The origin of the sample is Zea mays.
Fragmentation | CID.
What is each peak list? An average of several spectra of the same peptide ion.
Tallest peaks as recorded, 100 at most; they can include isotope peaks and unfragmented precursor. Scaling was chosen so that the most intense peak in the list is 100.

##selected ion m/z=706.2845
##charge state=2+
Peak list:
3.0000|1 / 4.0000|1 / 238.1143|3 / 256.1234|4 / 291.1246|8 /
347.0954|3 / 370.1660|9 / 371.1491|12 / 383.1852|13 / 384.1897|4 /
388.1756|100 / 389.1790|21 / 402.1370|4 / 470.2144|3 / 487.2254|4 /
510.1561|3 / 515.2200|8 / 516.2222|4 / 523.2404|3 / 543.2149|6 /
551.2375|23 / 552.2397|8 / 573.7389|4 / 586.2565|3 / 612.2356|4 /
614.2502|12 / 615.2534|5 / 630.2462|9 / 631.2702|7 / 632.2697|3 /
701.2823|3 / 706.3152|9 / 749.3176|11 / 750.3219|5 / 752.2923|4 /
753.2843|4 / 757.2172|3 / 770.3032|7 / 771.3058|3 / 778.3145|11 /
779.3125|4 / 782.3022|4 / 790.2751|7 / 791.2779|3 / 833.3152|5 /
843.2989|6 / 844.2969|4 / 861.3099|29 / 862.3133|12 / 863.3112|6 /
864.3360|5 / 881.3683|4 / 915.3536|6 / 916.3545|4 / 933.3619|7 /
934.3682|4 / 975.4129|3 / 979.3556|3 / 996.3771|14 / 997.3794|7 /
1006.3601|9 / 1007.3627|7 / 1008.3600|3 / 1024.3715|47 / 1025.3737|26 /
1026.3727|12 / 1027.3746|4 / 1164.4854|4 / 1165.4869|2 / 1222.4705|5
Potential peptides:
#1 C[+57.0215]SPGLDC[+57.0215]AYPTGN: almost certain
Formula: C57H86N16O22S2
Monoisotopic mass: 1410.5544 Da
Backbone bonds with an ion: 9 of 12
Protein: 4-hydroxy-7-methoxy-3-oxo-3,4-dihydro-2H-1,4-benzoxazin-2-yl glucoside beta-D-glucosidase 1, chloroplastic (GLU1, P49235)
Organism: Zea mays
Residues the ladder does not order: C1-S2, P3-G4, G12-N13
Peaks accounted for:
int(PTG-H2O) 238.1143
int(PTG) 256.1234
y3 291.1246
int(DC[+57.0215]A) 347.0954
y4-H2O 370.1660
y4-NH3 371.1491
int(PGLD) 383.1852
int(PGLD) isotope 384.1897
y4 388.1756
y4 isotope 389.1790
b4 402.1370
a5 487.2254
int(DC[+57.0215]AY) 510.1561
b5 515.2200
b5 isotope 516.2222
int(PGLDC[+57.0215]) 543.2149
y5 551.2375
y5 isotope 552.2397
b6-H2O 612.2356
int(PGLDC[+57.0215]A) 614.2502
int(PGLDC[+57.0215]A) isotope 615.2534
b6 630.2462
y7 782.3022
b7 790.2751
b7 isotope 791.2779
a8 833.3152
b8-H2O 843.2989
b8-H2O isotope 844.2969
b8 861.3099
b8 isotope 862.3133
b8 2nd isotope 863.3112
a9 996.3771
a9 isotope 997.3794
b9-H2O 1006.3601
b9-H2O isotope 1007.3627
b9-H2O 2nd isotope 1008.3600
b9 1024.3715
b9 isotope 1025.3737
b9 2nd isotope 1026.3727
b9 3rd isotope 1027.3746
y11 1164.4854
y11 isotope 1165.4869
b11 1222.4705